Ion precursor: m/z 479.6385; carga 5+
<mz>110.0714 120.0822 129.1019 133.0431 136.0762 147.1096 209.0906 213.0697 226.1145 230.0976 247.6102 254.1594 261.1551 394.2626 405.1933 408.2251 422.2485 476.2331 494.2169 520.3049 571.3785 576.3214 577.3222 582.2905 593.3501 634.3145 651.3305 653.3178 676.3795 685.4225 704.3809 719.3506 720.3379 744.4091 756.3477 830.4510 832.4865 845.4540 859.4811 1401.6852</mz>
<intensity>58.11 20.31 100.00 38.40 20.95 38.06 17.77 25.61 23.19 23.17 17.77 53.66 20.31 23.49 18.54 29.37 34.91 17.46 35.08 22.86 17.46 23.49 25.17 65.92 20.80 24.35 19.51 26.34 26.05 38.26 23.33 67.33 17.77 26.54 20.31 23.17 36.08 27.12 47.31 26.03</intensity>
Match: C(+57.02)PPRPAPGQKTEDQIHSSFNK
Confidence: 90%
PTMs: carbamidomethylation on C1
Mass error: +0.6 ppm
Explained intensity: 41%
Backbone bonds with an ion: 4 of 20
Neutral mass: 2393.156 Da
Order taken from the database: C1-I15, N20-K21
Interpreted peaks: 110.0714 -> immonium H, 120.0822 -> immonium F, 129.1019 -> y1-H2O, 133.0431 -> a1, 230.0976 -> a2, 247.6102 -> b4-NH3^2+, 261.1551 -> y2, 408.2251 -> y3, 476.2331 -> precursor-NH3^5+, 494.2169 -> b4-NH3, 582.2905 -> y5, 651.3305 -> b12-H2O^2+, 719.3506 -> y6

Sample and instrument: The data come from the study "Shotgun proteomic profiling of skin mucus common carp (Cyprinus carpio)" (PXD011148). The sample under study is from Cyprinus carpio. The sample: material: skin mucus; treatment: Ichthyophthirius multifiliis exposure by cohabitation; time: 9 days post-exposure; group: exposed 9 days. Proteins were cut into peptides with trypsin. Spectrometer: TripleTOF 5600.